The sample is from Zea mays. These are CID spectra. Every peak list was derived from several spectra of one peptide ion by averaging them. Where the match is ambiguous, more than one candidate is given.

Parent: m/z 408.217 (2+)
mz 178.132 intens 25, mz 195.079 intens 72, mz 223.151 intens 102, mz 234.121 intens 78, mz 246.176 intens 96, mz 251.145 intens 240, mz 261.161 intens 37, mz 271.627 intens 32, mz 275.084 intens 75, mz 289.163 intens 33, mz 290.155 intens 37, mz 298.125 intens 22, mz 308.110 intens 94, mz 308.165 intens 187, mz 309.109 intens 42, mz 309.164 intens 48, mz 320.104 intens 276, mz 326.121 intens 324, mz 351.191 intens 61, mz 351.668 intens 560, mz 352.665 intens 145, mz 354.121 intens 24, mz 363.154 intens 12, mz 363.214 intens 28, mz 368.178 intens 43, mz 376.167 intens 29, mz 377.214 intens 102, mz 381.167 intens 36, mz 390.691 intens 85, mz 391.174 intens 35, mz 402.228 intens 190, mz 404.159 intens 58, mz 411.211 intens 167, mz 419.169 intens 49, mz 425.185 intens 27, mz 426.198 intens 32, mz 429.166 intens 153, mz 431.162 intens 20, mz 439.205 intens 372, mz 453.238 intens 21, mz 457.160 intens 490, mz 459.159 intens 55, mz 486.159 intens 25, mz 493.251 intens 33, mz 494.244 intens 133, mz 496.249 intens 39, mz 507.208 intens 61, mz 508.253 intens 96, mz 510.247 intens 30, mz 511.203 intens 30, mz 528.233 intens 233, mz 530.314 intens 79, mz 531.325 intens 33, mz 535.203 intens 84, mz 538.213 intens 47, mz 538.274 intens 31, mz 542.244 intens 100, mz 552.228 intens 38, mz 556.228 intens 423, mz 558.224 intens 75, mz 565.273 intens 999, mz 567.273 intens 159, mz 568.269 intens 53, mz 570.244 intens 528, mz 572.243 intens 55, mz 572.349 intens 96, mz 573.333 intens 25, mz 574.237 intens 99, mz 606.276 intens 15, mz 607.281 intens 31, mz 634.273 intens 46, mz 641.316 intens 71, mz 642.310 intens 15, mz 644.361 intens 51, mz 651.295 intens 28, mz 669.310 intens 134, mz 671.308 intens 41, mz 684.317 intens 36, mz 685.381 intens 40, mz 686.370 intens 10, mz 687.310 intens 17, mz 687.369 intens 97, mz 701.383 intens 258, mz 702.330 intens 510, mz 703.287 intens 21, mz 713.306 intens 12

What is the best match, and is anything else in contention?
LHGMMVK 0.99

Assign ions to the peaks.
a2 = 223.151, y2 = 246.176, b2 = 251.145, b3-H2O = 290.155, b3 = 308.165, b3 iso1 = 309.164, GMM internal = 320.104, HGM internal = 326.121, y6++ = 351.668, y3 = 377.214, a4 = 411.211, GMMV internal = 419.169, b4 = 439.205, HGMM internal = 457.160, y4 = 508.253, a5 = 542.244, b5-H2O = 552.228, y5 = 565.273, b5 = 570.244, a6 = 641.316, a6 iso1 = 642.310, b6-H2O = 651.295, b6 = 669.310, y6 = 702.330

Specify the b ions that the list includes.
b2, b3, b4, b5 and b6.

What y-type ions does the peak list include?
y2, y3, y4, y5 and y6.

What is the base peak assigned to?
The peak at m/z 565.273 is assigned to y5, which represents the last 5 residues (GMMVK), charge 1+.

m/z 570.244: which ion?
The peak at m/z 570.244 is assigned to b5, which represents the first 5 residues (LHGMM), charge 1+.